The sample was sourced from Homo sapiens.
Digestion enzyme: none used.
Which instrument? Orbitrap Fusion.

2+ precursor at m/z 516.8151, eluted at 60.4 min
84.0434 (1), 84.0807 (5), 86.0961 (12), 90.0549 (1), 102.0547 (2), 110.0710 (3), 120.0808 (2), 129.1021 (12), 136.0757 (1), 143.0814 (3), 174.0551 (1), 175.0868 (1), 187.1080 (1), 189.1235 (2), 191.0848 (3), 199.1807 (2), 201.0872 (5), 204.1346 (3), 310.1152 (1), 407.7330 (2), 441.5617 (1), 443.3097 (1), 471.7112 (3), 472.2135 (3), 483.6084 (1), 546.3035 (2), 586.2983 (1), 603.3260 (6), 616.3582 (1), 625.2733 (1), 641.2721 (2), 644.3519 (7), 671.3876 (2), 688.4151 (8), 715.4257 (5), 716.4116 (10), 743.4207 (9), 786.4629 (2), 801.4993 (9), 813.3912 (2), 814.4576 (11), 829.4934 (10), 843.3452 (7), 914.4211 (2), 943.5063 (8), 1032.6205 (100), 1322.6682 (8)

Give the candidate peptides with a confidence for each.
RLFEGIIKG
Posterior probability: 0.99

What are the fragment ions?
204.1346 y2, 546.3035 b4, 603.3260 b5, 716.4116 b6, 829.4934 b7, 187.1080 y2-NH3, 586.2983 b5-NH3, 688.4151 a6, 801.4993 a7, 1032.6205 prec, 84.0434 imm(E-H2O), 84.0807 imm(K-NH3), 86.0961 imm(L/I), 102.0547 imm(E), 120.0808 imm(F)

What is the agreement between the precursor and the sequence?
Theory gives m/z 516.8137; the error is then +2.8 ppm.